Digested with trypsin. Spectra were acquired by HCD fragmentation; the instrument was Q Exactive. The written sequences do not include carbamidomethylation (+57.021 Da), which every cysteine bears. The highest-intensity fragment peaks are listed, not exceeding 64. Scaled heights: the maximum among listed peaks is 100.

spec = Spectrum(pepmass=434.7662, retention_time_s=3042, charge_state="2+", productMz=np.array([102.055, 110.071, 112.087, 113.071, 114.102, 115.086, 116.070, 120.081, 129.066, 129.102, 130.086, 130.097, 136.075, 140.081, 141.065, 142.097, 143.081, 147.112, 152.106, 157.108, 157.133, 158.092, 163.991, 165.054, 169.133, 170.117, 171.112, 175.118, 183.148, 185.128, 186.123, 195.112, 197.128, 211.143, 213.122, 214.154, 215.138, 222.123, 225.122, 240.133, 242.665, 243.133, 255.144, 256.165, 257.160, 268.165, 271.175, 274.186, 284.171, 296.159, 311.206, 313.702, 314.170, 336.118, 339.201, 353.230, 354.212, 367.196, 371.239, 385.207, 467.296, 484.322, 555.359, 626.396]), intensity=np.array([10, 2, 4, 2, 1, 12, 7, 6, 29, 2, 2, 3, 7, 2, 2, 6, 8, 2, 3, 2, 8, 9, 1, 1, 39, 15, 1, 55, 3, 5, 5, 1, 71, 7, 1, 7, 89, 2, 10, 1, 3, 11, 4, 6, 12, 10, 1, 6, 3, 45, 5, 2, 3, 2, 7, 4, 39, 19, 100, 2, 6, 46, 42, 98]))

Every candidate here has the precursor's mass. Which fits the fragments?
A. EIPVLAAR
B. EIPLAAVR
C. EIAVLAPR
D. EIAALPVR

D, which is EIAALPVR. Matched b and y fragment ions: 4 for A, 5 for B, 6 for C and 11 for D.

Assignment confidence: 99%
Ion assignments: {"a1": 102.055, "Imm-R-NH3": 112.087, "int AA-CO": 115.086, "int AA": 143.081, "y1-H2O": 157.108, "int IA-CO": 157.133, "y1-NH3": 158.092, "int PV-CO": 169.133, "y1": 175.118, "int LP-CO": 183.148, "int IA": 185.128, "int PV": 197.128, "int LP": 211.143, "a2": 215.138, "b2-H2O": 225.122, "y4++": 242.665, "b2": 243.133, "int IAA": 256.165, "y2-NH3": 257.160, "y2": 274.186, "b3-H2O": 296.159, "y6++": 313.702, "b3": 314.170, "y3-H2O": 353.230, "y3-NH3": 354.212, "b4-H2O": 367.196, "y3": 371.239, "b4": 385.207, "y4-NH3": 467.296, "y4": 484.322, "y5": 555.359, "y6": 626.396}